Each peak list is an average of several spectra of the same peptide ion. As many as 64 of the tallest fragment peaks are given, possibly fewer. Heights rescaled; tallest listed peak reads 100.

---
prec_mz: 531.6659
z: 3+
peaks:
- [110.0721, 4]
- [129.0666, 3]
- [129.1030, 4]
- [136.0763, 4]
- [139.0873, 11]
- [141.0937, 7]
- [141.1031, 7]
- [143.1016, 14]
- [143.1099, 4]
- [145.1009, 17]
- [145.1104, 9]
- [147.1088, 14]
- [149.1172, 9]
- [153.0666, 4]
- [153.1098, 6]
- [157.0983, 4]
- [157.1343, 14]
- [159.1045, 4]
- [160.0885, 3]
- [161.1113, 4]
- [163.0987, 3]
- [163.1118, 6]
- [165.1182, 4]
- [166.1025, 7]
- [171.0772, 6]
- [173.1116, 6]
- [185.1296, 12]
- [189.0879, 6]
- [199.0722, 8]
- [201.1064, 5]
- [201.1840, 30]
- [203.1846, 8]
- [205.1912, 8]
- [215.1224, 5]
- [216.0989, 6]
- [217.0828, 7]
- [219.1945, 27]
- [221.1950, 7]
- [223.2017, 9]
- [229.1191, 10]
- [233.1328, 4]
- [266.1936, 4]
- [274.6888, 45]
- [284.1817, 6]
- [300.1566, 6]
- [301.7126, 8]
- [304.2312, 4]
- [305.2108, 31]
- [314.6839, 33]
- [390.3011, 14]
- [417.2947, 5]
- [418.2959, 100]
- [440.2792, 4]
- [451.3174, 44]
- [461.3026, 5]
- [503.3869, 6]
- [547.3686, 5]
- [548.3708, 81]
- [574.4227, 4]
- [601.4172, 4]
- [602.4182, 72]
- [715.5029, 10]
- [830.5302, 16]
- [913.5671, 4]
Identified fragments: 451.3174 (y1 +K[+304.2054]); 548.3708 (y2 +P); 274.6888 (y2++); 418.2959 (b1 +[+304.2054]-I); 602.4182 (b3 +IA); 715.5029 (b4 +I); 830.5302 (b5 +D); 913.5671 (b6-H2O); 390.3011 (a1); 503.3869 (a2); 574.4227 (a3); 157.1343 (IA-CO internal); 185.1296 (IA internal); 189.0879 (DT-CO internal); 199.0722 (DT-H2O internal); 216.0989 (TN internal); 217.0828 (DT internal); 229.1191 (ID internal); 300.1566 (AID internal); 305.2108 (tag ion)
Possible peptides:
* [+304.2054]-IIAIDTNPK[+304.2054]: 0.99
Mods: an iTRAQ 8-plex tag on the N-terminus and an iTRAQ 8-plex tag on K9
Formula: C58[13C]14H125N17[15N]2O20
Theoretical neutral mass: 1591.9759 Da
Share of listed intensity explained: 59%
Bonds covered: 6 of 8
Protein match: S-(hydroxymethyl)glutathione dehydrogenase (frmA, P25437)
Position in protein: 214-222

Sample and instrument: The material is from Escherichia coli. Dissociation method: HCD.